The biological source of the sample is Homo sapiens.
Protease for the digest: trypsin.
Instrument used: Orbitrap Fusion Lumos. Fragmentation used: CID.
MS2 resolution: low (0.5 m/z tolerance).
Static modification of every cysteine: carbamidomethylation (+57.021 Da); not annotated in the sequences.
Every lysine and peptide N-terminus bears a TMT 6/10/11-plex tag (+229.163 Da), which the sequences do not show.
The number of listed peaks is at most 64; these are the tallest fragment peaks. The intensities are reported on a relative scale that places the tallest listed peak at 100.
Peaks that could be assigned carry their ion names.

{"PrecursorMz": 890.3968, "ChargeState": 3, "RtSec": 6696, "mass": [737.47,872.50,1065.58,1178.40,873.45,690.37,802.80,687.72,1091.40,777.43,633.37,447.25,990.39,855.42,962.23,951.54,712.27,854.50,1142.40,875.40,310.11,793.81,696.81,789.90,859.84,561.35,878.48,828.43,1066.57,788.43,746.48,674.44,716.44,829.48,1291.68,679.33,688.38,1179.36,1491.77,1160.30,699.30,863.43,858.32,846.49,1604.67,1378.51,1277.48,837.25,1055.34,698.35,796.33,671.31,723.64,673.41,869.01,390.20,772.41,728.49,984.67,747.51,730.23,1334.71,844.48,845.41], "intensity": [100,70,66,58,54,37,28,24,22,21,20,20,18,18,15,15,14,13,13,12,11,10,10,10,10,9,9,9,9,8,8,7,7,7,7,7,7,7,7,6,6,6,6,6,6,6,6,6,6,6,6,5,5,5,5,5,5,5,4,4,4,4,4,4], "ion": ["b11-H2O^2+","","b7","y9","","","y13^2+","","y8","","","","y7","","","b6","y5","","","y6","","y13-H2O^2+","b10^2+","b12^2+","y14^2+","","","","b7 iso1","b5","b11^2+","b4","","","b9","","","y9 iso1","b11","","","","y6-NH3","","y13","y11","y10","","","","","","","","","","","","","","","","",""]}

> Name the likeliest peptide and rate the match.
TIMVNYNPETVSTDYDM[Oxidation]CDR [99%]